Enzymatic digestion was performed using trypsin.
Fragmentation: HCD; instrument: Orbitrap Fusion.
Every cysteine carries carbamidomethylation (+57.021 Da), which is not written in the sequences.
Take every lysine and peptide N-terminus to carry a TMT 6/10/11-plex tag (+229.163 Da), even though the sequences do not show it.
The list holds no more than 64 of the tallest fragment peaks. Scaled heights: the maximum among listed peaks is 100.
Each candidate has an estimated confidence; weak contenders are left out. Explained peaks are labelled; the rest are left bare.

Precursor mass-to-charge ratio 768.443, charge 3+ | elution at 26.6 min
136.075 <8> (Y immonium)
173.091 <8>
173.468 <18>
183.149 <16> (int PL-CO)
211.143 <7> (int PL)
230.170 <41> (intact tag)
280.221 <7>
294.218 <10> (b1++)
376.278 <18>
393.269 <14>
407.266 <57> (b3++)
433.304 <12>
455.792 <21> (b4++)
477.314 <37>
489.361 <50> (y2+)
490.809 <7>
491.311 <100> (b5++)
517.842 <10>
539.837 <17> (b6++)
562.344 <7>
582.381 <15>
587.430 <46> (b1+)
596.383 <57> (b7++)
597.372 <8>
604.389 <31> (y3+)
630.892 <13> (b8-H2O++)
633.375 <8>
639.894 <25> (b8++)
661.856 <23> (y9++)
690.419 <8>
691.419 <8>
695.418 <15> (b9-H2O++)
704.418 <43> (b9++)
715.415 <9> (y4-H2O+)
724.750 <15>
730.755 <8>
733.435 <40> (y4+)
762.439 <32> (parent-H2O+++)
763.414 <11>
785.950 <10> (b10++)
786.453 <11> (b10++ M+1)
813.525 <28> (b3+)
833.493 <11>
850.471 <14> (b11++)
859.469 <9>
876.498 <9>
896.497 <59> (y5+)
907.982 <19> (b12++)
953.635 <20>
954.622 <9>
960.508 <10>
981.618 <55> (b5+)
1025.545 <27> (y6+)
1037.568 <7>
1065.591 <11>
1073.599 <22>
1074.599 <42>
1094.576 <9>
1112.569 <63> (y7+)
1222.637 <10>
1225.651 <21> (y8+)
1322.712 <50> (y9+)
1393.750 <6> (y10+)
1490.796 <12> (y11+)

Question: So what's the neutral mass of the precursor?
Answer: 2302.307 Da, the result of (m/z minus 1.00728) times 3.

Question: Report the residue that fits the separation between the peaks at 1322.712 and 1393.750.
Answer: They sit 71.038 apart, and that matches alanine (A) (residue mass 71.037).

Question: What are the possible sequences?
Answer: KPEPAPLSEYEDKL - secure

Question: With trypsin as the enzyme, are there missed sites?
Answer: The count is 1, after K13.

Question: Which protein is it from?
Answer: Elongation factor Tu, chloroplastic (CHLRE_12g516200v5, A8JHX9), residues 832 to 845.

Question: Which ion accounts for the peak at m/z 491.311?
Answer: The annotation at m/z 491.311 is b5++, which stands for the first 5 residues (KPEPA), charge 2+.